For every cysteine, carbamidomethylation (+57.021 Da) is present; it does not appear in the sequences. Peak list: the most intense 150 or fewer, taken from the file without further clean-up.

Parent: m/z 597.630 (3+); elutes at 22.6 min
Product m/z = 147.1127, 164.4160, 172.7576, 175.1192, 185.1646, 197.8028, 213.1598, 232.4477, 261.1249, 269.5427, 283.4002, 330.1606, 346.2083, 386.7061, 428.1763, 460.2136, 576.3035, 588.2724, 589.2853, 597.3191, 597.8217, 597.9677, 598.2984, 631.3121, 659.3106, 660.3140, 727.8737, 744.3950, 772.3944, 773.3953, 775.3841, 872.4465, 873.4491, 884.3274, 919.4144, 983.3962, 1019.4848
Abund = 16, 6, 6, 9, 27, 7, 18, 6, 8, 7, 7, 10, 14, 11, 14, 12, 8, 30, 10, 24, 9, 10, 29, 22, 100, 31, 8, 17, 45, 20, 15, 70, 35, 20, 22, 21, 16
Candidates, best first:
#1 RSSEQAIM[Oxidation]PSNEVAQK (secure)
Calculated monoisotopic mass: 1789.8629 Da | Backbone bonds with an ion: 8 of 15 | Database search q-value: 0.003 | Termini: one end was not made by the enzyme
Fragment matches: 147.1127 y1 +K, 346.2083 y3 +AQ, 775.3841 y7, 872.4465 y8 +P, 1019.4848 y9 +M[Oxidation], 460.2136 b4, 588.2724 b5 +Q, 659.3106 b6 +A, 330.1606 b6^2, 772.3944 b7 +I, 386.7061 b7^2, 631.3121 a6, 744.3950 a7, 261.1249 IM[Oxidation] internal, 428.1763 PSNE internal, 660.3140 b6 13C, 773.3953 b7 13C, 873.4491 y8 13C

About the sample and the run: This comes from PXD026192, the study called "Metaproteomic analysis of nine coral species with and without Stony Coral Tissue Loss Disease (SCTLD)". The sample: organism: Meandrina meandrites; material: coral nubbin (tissue with skeleton). The protease here was trypsin. Measurements were performed with Orbitrap Fusion Lumos as the instrument.